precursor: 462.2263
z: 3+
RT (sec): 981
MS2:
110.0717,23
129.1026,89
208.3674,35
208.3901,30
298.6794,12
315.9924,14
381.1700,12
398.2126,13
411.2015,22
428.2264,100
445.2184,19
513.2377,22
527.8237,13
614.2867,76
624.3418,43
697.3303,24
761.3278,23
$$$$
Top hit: KNQGPVM(ox)TDNHK
How sure: very likely
Formula: C56H93N19O20S; Calculated monoisotopic mass: 1383.6565 Da; Precursor error: +0.4 ppm; Explained intensity: 74%; Source protein: NADH-quinone oxidoreductase subunit D (nuoD, A0AAQ0JGY4); Protein positions: 305-316; Measured neutral mass: 1383.657 Da
Assigned peaks: 110.07 -> H immonium | 129.10 -> y1-H2O | 381.17 -> y6^2 | 398.21 -> y3 | 411.20 -> b4-NH3 | 428.23 -> b4 | 513.24 -> y4 | 614.29 -> y5 | 624.34 -> b6 | 761.33 -> y6

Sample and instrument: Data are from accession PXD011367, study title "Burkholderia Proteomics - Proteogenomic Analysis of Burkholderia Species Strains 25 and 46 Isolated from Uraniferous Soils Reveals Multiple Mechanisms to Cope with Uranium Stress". Organism of origin: Burkholderia sp. H5.7(2011). Recorded for this sample: strain: SRS-46; genome: SAMN08567954; material: cells; treatment: untreated (no uranium); dose: 0 µM uranium; time: 1 day; medium: 4 M medium with 0.04% yeast extract. enzyme=trypsin. Which instrument? Q Exactive.